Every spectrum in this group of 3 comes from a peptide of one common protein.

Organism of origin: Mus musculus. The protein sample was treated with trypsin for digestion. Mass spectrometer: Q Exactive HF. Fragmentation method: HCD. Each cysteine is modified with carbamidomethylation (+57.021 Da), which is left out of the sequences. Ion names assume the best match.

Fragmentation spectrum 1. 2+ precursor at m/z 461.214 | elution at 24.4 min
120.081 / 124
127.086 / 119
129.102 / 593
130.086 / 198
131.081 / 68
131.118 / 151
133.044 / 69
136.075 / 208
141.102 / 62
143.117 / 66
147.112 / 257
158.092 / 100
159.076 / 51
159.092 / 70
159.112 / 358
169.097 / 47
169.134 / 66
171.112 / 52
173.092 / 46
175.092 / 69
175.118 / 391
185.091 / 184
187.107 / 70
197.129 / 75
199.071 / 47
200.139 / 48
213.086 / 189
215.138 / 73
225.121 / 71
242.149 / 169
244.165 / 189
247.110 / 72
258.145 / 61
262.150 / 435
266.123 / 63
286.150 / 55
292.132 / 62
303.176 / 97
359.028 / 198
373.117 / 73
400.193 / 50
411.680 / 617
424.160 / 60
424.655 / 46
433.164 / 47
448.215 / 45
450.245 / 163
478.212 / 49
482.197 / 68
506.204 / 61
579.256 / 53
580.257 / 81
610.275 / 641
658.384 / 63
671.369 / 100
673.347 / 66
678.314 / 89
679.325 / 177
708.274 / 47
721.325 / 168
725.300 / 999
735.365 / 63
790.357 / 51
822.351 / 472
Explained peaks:
ion	m/z
y1 +R	175.118
y2 +Q	303.176
y3 +F	450.245
y4 +C	610.275
y5 +D	725.300
y6 +P	822.351
y6^2	411.680
b2 +VP	197.129
y1-NH3	158.092
y2-NH3	286.150
y5-NH3	708.274
a2	169.134
internal-PDC	373.117
Imm-F	120.081
Imm-C(cam)	133.044
Peptide: VPDCFQR
Confidence: 99%

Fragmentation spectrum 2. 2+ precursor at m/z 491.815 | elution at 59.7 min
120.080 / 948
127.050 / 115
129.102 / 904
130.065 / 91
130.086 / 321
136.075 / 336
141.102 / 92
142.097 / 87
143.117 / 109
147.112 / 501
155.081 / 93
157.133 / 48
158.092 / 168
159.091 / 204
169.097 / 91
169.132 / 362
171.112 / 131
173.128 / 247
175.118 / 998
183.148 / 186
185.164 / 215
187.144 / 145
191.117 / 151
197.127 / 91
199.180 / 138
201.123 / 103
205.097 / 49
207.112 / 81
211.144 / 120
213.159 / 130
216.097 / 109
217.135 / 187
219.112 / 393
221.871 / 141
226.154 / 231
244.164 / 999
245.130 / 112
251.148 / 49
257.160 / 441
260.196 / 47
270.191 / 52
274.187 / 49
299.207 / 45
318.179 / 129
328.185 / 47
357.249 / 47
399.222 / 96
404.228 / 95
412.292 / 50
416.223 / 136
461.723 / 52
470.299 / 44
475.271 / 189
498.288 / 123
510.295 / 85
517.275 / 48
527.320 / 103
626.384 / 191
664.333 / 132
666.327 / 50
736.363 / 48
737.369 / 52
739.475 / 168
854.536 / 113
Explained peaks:
ion	m/z
y1 +K	147.112
y2 +P	244.164
y3 +L	357.249
y8	854.536
b3 +KGL	299.207
b4 +L	412.292
b5 +D	527.320
b6 +V	626.384
b7 +L	739.475
y1-H2O	129.102
y1-NH3	130.086
y2-H2O	226.154
b2-NH3	169.097
b5-NH3	510.295
internal-LDV	328.185
internal-GLLD	399.222
Peptide: KGLLDVLPK
Confidence: 99%

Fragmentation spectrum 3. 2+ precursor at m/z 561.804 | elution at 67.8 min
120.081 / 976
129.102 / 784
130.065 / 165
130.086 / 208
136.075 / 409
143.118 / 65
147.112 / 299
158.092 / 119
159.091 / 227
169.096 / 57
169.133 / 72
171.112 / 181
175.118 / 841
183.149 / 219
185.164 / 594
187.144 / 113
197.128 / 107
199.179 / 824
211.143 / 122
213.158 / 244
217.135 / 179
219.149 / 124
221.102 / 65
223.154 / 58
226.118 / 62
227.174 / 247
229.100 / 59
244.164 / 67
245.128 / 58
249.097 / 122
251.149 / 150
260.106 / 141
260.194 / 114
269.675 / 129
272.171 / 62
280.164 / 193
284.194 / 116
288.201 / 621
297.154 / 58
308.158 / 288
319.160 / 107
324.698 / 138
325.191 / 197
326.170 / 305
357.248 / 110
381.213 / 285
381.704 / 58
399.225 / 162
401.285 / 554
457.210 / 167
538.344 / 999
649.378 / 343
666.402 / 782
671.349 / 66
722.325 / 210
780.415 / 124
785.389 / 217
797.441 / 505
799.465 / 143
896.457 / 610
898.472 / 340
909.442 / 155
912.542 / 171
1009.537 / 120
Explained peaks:
ion	m/z
y1 +R	175.118
y2 +L	288.201
y3 +I	401.285
y4 +H	538.344
y4^2	269.675
y5 +Q	666.402
y6 +M	797.441
y6^2	399.225
b3 +(pyro)-QTL	326.170
b4 +M	457.210
b6 +QH	722.325
y1-NH3	158.092
y5-NH3	649.378
y5-NH3^2	325.191
y6-NH3	780.415
b3-H2O	308.158
Peptide: (pyro)-QTLMQHILR
Confidence: 99%

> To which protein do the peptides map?
E3 ubiquitin-protein ligase UBR5 (Ubr5, Q80TP3).